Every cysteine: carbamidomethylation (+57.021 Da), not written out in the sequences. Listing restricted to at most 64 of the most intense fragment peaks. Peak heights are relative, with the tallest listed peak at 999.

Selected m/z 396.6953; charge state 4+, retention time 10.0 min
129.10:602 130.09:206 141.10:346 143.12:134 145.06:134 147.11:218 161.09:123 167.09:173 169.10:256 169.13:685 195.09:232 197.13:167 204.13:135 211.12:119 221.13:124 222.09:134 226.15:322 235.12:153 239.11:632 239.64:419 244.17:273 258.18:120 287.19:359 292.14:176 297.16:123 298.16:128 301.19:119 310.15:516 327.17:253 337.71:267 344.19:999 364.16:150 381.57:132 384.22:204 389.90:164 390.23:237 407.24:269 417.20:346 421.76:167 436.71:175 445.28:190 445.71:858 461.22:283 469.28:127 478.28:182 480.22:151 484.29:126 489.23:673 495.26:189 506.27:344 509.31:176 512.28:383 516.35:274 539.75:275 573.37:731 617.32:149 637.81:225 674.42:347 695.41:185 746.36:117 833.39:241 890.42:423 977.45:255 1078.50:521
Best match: ATHPVTSGSERPCGK [secure]
Mods: only the fixed ones
Elemental formula: C64H106N22O23S
Explained intensity: 40%
Cleavages seen: 11 of 14
Protein match: MRN complex-interacting protein (MRNIP, Q6NTE8)
Species: Homo sapiens
Precursor neutral mass: 1582.752 Da
Fragment assignments: [(445.71, "y8++"), (489.23, "y9++"), (129.10, "y1-H2O"), (1078.50, "y10"), (310.15, "b3"), (890.42, "y8"), (417.20, "y7++"), (506.27, "b5"), (461.22, "y4"), (539.75, "y10++"), (977.45, "y9"), (833.39, "y7"), (637.81, "y12++"), (147.11, "y1"), (130.09, "y1-NH3"), (478.28, "a5"), (292.14, "b3-H2O"), (436.71, "y8-H2O++"), (480.22, "y9-H2O++"), (364.16, "y3"), (617.32, "y5"), (204.13, "y2"), (746.36, "y6")]

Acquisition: The sample originates from Homo sapiens. Recorded for this sample: clinical group: histologically normal; time: adult; material: CD4+ T cells; extract: basic reversed-phase peptide fractionation; method: basic reversed-phase fractionation, LTQ Orbitrap Elite; fraction: 08. Enzyme used for proteolysis: trypsin. For these spectra the fragmentation method was HCD.